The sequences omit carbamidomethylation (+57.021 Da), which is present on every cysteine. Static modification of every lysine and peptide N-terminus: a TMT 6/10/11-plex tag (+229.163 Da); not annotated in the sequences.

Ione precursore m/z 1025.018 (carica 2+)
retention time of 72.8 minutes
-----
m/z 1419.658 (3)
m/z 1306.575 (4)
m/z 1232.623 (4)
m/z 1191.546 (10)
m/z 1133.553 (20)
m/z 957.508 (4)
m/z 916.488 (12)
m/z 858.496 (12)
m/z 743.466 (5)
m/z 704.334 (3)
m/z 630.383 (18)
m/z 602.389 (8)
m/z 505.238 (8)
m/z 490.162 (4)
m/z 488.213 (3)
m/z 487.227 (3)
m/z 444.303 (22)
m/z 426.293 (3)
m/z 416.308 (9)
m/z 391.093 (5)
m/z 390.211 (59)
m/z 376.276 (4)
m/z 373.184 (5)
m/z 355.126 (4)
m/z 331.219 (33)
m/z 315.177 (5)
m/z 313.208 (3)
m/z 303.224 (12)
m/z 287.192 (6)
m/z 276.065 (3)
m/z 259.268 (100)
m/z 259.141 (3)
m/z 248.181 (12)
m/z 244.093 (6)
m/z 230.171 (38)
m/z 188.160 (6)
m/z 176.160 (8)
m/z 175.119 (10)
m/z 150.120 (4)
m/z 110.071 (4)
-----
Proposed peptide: TIWIDCDVIQADGGTR, almost certain, 99%
Elemental formula: C85[13C]4H142N23[15N]O29S | Share of listed intensity explained: 68% | Bonds covered: 11 of 15 | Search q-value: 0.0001 | From protein: Ribonuclease PH (rph, P28619) | Position in protein: 111-126 | Residues the ladder does not order: C6-D7, Q10-A11, G13-T15
Assigned peaks: y1 = 175.119 | tag ion = 230.171 | internal ADG = 244.093 | y2-NH3 = 259.141 | internal DC = 276.065 | a1 = 303.224 | y3-H2O = 315.177 | b1 = 331.219 | y4-NH3 = 373.184 | y4 = 390.211 | internal DCD = 391.093 | a2 = 416.308 | b2-H2O = 426.293 | b2 = 444.303 | y5-H2O = 487.227 | y5-NH3 = 488.213 | internal DCDV = 490.162 | y5 = 505.238 | a3 = 602.389 | b3 = 630.383 | y7 = 704.334 | b4 = 743.466 | b5 = 858.496 | y9 = 916.488 | b7 = 1133.553 | y11 = 1191.546 | b8 = 1232.623 | y12 = 1306.575 | y13 = 1419.658

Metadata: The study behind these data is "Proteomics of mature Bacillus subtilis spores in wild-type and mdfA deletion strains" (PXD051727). Source species: Bacillus subtilis PY79. Recorded for this sample: strain: PY79; material: mature spores; extract: high pH reversed-phase peptide fraction; fraction: 4. Protease used: trypsin. Measurements were performed with Orbitrap Fusion as the instrument.